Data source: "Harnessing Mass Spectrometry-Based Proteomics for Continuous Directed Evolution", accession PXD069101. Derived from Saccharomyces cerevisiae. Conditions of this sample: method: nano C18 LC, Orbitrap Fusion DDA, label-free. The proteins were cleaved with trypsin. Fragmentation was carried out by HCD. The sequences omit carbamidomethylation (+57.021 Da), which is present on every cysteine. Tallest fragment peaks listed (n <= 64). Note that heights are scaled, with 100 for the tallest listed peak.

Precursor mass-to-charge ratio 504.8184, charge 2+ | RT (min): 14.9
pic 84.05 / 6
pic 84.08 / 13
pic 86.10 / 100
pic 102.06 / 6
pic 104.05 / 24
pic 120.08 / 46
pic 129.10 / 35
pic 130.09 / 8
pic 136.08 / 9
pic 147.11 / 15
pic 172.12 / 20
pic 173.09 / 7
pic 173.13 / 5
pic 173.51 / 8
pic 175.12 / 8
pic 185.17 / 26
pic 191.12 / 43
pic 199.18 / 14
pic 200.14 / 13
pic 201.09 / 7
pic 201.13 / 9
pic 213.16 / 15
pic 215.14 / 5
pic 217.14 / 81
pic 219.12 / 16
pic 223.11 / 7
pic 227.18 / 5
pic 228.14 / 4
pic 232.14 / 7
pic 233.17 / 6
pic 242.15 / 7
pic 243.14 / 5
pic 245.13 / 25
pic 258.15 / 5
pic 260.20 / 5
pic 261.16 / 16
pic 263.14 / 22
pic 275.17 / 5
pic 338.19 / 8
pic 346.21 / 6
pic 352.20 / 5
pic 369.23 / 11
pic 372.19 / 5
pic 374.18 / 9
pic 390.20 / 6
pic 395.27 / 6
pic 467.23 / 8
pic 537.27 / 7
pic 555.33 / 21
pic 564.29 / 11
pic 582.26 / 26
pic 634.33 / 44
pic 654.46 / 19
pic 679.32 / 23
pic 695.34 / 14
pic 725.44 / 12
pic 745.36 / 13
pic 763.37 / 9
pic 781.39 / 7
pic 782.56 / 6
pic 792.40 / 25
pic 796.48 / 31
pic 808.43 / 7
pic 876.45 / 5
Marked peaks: 86.10: L/I immonium; 796.48: y8; 185.17: a2; 555.33: y5; 213.16: b2; 725.44: y7; 369.23: y3; 175.12: y1; 242.15: LAG internal; 352.20: y3-NH3; 258.15: GIS internal
Top candidate: VLAGISVPPR 99%
Modified residues: none
Error: +9.4 ppm
Taxon: Saccharomyces cerevisiae
Measured neutral mass: 1007.622 Da